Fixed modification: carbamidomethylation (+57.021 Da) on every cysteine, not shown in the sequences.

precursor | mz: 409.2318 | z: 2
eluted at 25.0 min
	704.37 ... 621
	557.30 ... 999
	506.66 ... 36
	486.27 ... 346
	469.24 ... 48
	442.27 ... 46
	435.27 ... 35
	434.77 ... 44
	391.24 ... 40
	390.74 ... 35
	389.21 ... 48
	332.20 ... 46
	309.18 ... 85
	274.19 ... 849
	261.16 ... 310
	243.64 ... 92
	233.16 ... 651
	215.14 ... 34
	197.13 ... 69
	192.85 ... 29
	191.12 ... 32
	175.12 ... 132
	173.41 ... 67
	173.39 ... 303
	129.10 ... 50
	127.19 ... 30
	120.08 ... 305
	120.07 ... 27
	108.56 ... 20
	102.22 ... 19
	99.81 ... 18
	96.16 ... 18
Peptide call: IFAPDVR
Posterior probability: 99%
Other candidates: n/a
PTMs: none
Molecular formula: C38H60N10O10
Theoretical neutral mass: 816.4494 Da
Precursor mass error: -0.4 ppm
Bonds covered: 6 of 6
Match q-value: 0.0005
Organism: Ferrimicrobium acidiphilum
Measured neutral mass: 816.449 Da
Termini: one end was not made by the enzyme
Stretches of unproven order: none
Ions assigned:
175.12 → y1
274.19 → y2
389.21 → y3
486.27 → y4
243.64 → y4(2+)
557.30 → y5
704.37 → y6
261.16 → b2
332.20 → b3
469.24 → y4-NH3
233.16 → a2
120.08 → immonium F

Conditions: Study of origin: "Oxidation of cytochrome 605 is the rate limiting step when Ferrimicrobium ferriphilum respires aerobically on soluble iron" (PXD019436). The sample material stems from Ferrimicrobium acidiphilum DSM 19497. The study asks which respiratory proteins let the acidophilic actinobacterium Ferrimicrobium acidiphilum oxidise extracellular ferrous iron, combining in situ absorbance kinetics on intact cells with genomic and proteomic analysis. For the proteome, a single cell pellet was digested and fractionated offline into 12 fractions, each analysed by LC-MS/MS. Experimental condition: run type: fraction series; strain: DSM 19497; material: cells; fraction: basic reverse phase fraction 09. Proteins were subjected to digestion with trypsin. Setup: Orbitrap Fusion, HCD.